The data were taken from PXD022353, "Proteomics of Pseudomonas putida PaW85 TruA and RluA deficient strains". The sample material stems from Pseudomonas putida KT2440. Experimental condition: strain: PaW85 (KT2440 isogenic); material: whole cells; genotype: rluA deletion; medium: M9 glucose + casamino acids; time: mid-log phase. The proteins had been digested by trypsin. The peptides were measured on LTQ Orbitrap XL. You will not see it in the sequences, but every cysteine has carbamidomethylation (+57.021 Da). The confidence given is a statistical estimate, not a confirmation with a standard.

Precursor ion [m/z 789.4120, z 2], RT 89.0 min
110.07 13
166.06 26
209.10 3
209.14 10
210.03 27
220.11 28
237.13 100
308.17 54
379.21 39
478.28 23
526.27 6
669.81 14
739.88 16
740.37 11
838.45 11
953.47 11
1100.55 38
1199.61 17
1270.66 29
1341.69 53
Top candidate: VHAAVFDAIQNQHK [confident, 99%]
Mods: none | Molecular formula: C70H108N22O20 | Precursor error: -1.0 ppm | Explained intensity: 82% | Source protein: Thiol:disulfide interchange protein (dsbA, Q88RK2) | Residues: 110-123 | Observed mass: 1576.809 Da
Identified fragments:
110.07 13 imm H
166.06 26 unknown
209.10 3 int(HA)
209.14 10 a2
210.03 27 unknown
220.11 28 unknown
237.13 100 b2
308.17 54 b3
379.21 39 b4
478.28 23 b5
526.27 6 y4
669.81 14 unknown
739.88 16 y13^2
740.37 11 b7
838.45 11 y7
953.47 11 y8
1100.55 38 y9
1199.61 17 y10
1270.66 29 y11
1341.69 53 y12